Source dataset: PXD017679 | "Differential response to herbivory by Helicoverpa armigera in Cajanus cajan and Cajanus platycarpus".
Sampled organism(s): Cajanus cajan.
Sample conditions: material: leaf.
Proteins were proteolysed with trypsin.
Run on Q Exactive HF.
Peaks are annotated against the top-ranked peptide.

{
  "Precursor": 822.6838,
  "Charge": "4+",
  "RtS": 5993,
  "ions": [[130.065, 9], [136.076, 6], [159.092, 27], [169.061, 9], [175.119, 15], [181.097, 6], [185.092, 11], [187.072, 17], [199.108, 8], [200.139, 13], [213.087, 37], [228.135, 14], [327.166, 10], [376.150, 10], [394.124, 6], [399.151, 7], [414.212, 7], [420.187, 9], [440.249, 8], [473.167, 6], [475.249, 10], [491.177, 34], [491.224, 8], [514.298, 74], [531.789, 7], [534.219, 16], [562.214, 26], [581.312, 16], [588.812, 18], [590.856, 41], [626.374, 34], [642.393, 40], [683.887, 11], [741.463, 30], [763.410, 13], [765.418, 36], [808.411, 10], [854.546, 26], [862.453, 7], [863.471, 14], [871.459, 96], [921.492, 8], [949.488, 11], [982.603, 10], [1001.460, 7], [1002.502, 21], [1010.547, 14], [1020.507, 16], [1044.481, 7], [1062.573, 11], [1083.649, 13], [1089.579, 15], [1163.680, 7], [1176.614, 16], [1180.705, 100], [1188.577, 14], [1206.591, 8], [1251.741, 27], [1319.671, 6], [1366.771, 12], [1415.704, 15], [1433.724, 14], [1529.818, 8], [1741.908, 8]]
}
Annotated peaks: 175.119 [y(1)], 514.298 [y(4)], 642.393 [y(5)], 741.463 [y(6)], 854.546 [y(7)], 982.603 [y(8)], 1083.649 [y(9)], 1180.705 [y(10)], 590.856 [y(10)^2], 1251.741 [y(11)], 626.374 [y(11)^2], 1366.771 [y(12)], 683.887 [y(12)^2], 1529.818 [y(13)], 765.418 [y(13)^2], 1741.908 [y(15)], 871.459 [y(15)^2], 581.312 [y(15)^3], 187.072 [b(2)], 1020.507 [b(11)], 1206.591 [b(12)], 1319.671 [b(13)], 1433.724 [b(14)], 1163.680 [y(10)-NH3], 862.453 [y(15)-H2O^2], 169.061 [b(2)-H2O], 1002.502 [b(11)-H2O], 1188.577 [b(12)-H2O], 1415.704 [b(14)-H2O], 181.097 [internal-PT-H2O], 185.092 [internal-PD-CO], 199.108 [internal-PT], 200.139 [internal-LN-CO], 213.087 [internal-PD], 228.135 [internal-LN], 327.166 [internal-PTQ], 376.150 [internal-PDY], 394.124 [internal-DYD], 414.212 [internal-WLN], 440.249 [internal-PTQL], 491.177 [internal-PDYD], 562.214 [internal-PDYDA], 136.076 [Y immonium], 159.092 [W immonium]
Possible sequences:
* EGAPTAVSHGLWLNIPDYDAPTQLVKPLER [high]
Modifications: none
Calculated mass: 3286.6986 Da
Precursor error: +2.3 ppm
Intensity explained: 82%
Bonds covered: 17 of 29
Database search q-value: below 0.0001
From protein: UDP-arabinopyranose mutase (KK1_009013, A0A151TRX5)
Measured neutral mass: 3286.706 Da